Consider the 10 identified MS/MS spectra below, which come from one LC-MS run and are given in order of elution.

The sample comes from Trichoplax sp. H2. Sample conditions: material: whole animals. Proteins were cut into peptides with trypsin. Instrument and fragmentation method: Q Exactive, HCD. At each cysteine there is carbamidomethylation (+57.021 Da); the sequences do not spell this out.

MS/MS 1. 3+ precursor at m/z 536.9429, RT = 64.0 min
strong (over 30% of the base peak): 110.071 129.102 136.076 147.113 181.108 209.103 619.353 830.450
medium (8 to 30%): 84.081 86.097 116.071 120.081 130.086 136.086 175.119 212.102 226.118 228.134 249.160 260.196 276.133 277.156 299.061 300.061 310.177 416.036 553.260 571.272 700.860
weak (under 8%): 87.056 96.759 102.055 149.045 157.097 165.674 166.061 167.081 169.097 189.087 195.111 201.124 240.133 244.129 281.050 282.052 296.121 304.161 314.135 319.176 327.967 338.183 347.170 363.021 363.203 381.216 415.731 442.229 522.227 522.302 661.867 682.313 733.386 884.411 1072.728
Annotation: y1 at 175.119; y2 at 338.183; y4 at 522.302; y5 at 619.353; y5^2 at 310.177; y6 at 733.386; y7 at 830.450; y7^2 at 415.731; y12^2 at 700.860; b2 at 209.103; b5 at 522.227; b11-NH3^2 at 571.272; a2 at 181.108; AP internal at 169.097; PN internal at 212.102; DK internal at 244.129; LY-CO internal at 249.160; LY internal at 277.156; PTD-H2O internal at 296.121; PTD internal at 314.135; PTDK internal at 442.229; imm K-NH3 at 84.081; imm L/I at 86.097; imm N at 87.056; imm E at 102.055; imm H at 110.071; imm Y at 136.076
Putative peptide: HAPTDKEPNPALYR
Confidence: 99%
Bond coverage: 8 of 13
Residues the ladder does not order: H1-A2, P3-D5, K6-E7, A11-L12

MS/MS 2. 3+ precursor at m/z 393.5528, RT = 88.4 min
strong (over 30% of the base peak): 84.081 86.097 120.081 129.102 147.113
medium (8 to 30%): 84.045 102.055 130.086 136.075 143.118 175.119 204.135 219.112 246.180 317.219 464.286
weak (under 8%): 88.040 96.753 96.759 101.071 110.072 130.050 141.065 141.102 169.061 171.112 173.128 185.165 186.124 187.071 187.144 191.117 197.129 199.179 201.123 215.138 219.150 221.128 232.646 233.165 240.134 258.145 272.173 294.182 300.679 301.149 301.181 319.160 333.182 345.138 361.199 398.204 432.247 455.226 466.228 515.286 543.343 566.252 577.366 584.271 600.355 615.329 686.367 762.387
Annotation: y1 at 147.113; y2 at 246.180; y3 at 317.219; y4 at 464.286; y4^2 at 232.646; y5 at 577.366; b2 at 258.145; y1-H2O at 129.102; y1-NH3 at 130.086; b2-H2O at 240.134; b4-H2O at 398.204; b5-H2O at 455.226; b6-H2O at 584.271; a1 at 102.055; AV-CO internal at 143.118; GE-H2O internal at 169.061; AV internal at 171.112; GE internal at 187.071; FA-CO internal at 191.117; FA internal at 219.112; ASGE internal at 345.138; imm E-H2O at 84.045; imm K-NH3 at 84.081; imm L/I at 86.097; imm F at 120.081
Putative peptide: EKASGEIFAVK
Confidence: 99%
Bond coverage: 6 of 10
Residues the ladder does not order: E1-K2, A3-E6

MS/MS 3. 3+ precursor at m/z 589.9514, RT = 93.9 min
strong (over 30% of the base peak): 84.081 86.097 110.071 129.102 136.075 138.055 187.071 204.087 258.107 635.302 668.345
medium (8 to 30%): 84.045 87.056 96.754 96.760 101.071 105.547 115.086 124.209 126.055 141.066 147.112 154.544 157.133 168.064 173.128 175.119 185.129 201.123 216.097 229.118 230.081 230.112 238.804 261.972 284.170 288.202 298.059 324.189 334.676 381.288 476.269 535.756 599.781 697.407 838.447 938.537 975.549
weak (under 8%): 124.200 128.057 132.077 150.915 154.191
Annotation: y1 at 147.112; y2 at 284.170; y9^2 at 535.756; y11^2 at 599.781; y12^2 at 635.302; b2 at 187.071; b3 at 258.107; y1-H2O at 129.102; a3 at 230.112; GAS internal at 216.097; imm E-H2O at 84.045; imm K-NH3 at 84.081; imm L/I at 86.097; imm Q at 101.071; imm H at 110.071
Putative peptide: ADALQAGASQFEHSAHK
Confidence: 90%
Bond coverage: 7 of 16
Residues the ladder does not order: A1-D2, L4-Q5, G7-A8, S9-A15

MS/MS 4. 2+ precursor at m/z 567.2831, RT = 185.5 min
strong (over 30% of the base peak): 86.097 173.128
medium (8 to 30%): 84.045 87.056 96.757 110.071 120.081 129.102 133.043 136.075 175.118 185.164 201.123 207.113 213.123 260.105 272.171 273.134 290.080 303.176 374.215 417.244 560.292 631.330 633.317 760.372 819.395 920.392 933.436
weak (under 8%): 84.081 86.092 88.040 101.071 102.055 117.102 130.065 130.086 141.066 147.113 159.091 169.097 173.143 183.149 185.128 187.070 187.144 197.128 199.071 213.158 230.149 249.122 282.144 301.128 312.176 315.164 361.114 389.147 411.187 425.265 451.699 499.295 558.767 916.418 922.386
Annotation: y1 at 175.118; y3 at 417.244; y5 at 633.317; y6 at 819.395; y7 at 933.436; b2 at 201.123; b3 at 315.164; y7-NH3 at 916.418; a2 at 173.128; precursor-NH3^2 at 558.767; NW-CO internal at 273.134; NW internal at 301.128; imm E-H2O at 84.045; imm L/I at 86.097; imm N at 87.056; imm D at 88.040; imm E at 102.055; imm W at 159.091
Putative peptide: SINWTDLER
Confidence: 99%
Bond coverage: 5 of 8
Residues the ladder does not order: S1-I2, T5-D6, L7-E8

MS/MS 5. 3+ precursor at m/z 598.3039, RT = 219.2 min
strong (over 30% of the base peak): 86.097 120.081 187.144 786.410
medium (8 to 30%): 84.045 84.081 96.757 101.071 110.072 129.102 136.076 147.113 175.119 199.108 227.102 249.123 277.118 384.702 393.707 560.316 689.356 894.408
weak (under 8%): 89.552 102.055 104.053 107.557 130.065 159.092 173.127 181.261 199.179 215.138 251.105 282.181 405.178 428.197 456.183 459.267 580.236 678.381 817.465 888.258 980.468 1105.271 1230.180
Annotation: y1 at 175.119; y4 at 459.267; y5 at 560.316; y6 at 689.356; y7 at 786.410; y7^2 at 393.707; b7 at 894.408; y7-H2O^2 at 384.702; PE-CO internal at 199.108; PE internal at 227.102; imm E-H2O at 84.045; imm K-NH3 at 84.081; imm L/I at 86.097; imm Q at 101.071; imm E at 102.055; imm F at 120.081; imm Y at 136.076; imm W at 159.092
Putative peptide: KYPDGWFLPETGVQR
Confidence: 90%
Bond coverage: 6 of 14
Residues the ladder does not order: K1-F7, G12-Q14

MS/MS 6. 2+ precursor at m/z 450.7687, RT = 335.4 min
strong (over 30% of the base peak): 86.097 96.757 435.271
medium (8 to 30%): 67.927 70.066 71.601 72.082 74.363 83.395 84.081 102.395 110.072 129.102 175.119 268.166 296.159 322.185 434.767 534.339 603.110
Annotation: y1 at 175.119; y2 at 322.185; y3 at 435.271; y4 at 534.339; b3 at 296.159; a3 at 268.166; imm V at 72.082; imm L/I at 86.097
Putative peptide: (pyro)-QLAAVLFR
Confidence: 99%
Bond coverage: 5 of 7
Residues the ladder does not order: Q1-A3

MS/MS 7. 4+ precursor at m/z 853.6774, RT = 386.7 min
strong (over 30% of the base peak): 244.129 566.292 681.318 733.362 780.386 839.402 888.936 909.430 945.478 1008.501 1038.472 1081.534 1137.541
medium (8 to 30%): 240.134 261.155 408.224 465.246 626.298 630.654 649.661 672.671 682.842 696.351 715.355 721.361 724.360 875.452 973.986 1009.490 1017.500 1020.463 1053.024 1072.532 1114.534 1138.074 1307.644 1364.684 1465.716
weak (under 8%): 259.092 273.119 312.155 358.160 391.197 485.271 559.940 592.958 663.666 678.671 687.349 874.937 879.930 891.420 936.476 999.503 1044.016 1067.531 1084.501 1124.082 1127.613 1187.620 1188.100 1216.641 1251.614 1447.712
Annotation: y2 at 261.155; y3 at 408.224; y4 at 465.246; y5 at 566.292; y6 at 681.318; y7 at 780.386; y8 at 909.430; y9 at 1038.472; y10 at 1137.541; y12 at 1307.644; b10 at 999.503; b11 at 1114.534; b12^2 at 626.298; b13 at 1364.684; b13^2 at 682.842; b14 at 1465.716; b14^2 at 733.362; b16^2 at 839.402; b16^3 at 559.940; b17^2 at 888.936; b17^3 at 592.958; b18^2 at 945.478; b18^3 at 630.654; b19^2 at 973.986; b19^3 at 649.661; b20^2 at 1017.500; b20^3 at 678.671; b21^2 at 1053.024; b22^2 at 1081.534; b22^3 at 721.361; b23^2 at 1138.074; b24^2 at 1187.620; y2-NH3 at 244.129; y3-NH3 at 391.197; y8-H2O at 891.420; y9-H2O at 1020.463; b3-H2O at 240.134; b7-H2O at 724.360; b14-H2O at 1447.712; b17-H2O^2 at 879.930; b18-H2O^2 at 936.476; b20-H2O^2 at 1008.501; b21-H2O^2 at 1044.016; b22-H2O^2 at 1072.532; EE internal at 259.092; GSAG internal at 273.119; PDV internal at 312.155; VEE internal at 358.160
Putative peptide: SLGCRPAASVDHLTPDVLGSAGLVEEVDTGFNK
Confidence: 99%
Bond coverage: 21 of 32
Residues the ladder does not order: S1-V10, P15-D16, N32-K33

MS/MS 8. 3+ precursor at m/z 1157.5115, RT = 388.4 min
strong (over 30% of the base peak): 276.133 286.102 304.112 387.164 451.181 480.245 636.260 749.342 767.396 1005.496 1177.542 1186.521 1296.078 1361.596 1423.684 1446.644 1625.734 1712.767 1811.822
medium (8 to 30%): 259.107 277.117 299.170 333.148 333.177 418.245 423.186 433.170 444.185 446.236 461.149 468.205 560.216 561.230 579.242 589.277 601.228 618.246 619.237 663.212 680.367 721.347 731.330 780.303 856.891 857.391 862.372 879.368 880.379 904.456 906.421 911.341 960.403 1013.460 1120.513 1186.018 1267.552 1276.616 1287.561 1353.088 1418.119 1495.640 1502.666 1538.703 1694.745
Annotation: y3 at 333.177; y4 at 480.245; y6 at 680.367; y7 at 767.396; y8 at 904.456; y9 at 1005.496; y10 at 1120.513; y11 at 1177.542; y11^2 at 589.277; y12 at 1276.616; y13 at 1423.684; y14 at 1538.703; y15 at 1625.734; y16 at 1712.767; y16^2 at 856.891; y17 at 1811.822; y17^2 at 906.421; y19^2 at 1013.460; y22^2 at 1186.018; y23^2 at 1267.552; y24^2 at 1296.078; y25^2 at 1361.596; y26^2 at 1418.119; y27^2 at 1446.644; b3 at 304.112; b4 at 451.181; b5 at 579.242; b6 at 636.260; b7 at 749.342; b8 at 880.379; y16-H2O at 1694.745; y24-NH3^2 at 1287.561; y25-NH3^2 at 1353.088; b3-H2O at 286.102; b4-H2O at 433.170; b5-H2O at 561.230; b6-H2O at 618.246; b6-NH3 at 619.237; b7-H2O at 731.330; b8-H2O at 862.372; a4 at 423.186; a7 at 721.347; EF-H2O internal at 259.107; FQ internal at 276.133; EF internal at 277.117; QGI internal at 299.170; FQGI internal at 446.236; TEDD internal at 461.149; y16^2 iso1 at 857.391; y22^2 iso1 at 1186.521
Putative peptide: SSEFQGIMGYTEDDVVSSDFVGDTHSSIFDAK
Confidence: 99%
Bond coverage: 23 of 31
Residues the ladder does not order: S1-E3, T11-D13, D14-V15, S27-I28, D30-K32

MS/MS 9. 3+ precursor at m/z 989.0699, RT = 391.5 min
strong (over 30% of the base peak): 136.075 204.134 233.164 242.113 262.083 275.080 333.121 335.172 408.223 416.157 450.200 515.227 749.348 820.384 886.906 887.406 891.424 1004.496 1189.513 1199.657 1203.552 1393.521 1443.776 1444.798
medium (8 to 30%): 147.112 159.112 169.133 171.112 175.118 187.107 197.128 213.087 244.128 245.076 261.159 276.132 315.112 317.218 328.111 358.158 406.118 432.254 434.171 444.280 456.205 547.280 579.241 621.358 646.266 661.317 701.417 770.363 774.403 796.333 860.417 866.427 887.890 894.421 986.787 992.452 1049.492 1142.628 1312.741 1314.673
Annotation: y1 at 147.112; y2 at 204.134; y3 at 335.172; y4 at 450.200; y5 at 579.241; y7 at 749.348; y8 at 820.384; y9 at 891.424; y10 at 1004.496; b2 at 187.107; b3 at 244.128; b12 at 1393.521; a2 at 159.112; DEL internal at 358.158; CNM internal at 406.118; imm Y at 136.075
Putative peptide: SVGLDCECDELDYCNMIAAGIEDMGK
Confidence: 90%
Bond coverage: 12 of 25
Residues the ladder does not order: S1-V2, L4-D12, Y13-M16, G20-I21

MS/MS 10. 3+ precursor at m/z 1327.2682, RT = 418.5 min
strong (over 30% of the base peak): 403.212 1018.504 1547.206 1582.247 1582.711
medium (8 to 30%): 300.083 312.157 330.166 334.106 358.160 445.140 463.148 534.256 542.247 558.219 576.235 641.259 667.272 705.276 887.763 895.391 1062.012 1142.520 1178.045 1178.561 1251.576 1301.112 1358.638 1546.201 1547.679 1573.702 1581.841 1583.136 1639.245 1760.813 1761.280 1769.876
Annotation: y3 at 403.212; y4 at 534.256; y7 at 895.391; y10 at 1251.576; y18^2 at 1018.504; y19^2 at 1062.012; y27^2 at 1546.201; b3 at 330.166; b5 at 576.235; b6 at 705.276; b3-H2O at 312.157; b5-H2O at 558.219; SMD internal at 334.106; DEI internal at 358.160; ESMD internal at 463.148
Putative peptide: LESMDEIANDFDVFACSPGLGAFELLKDETMMPMR
Confidence: 90%
Bond coverage: 10 of 34
Residues the ladder does not order: L1-S3, M4-D5, I7-A8, N9-C16, P18-L25, L26-D28, E29-M31, P33-R35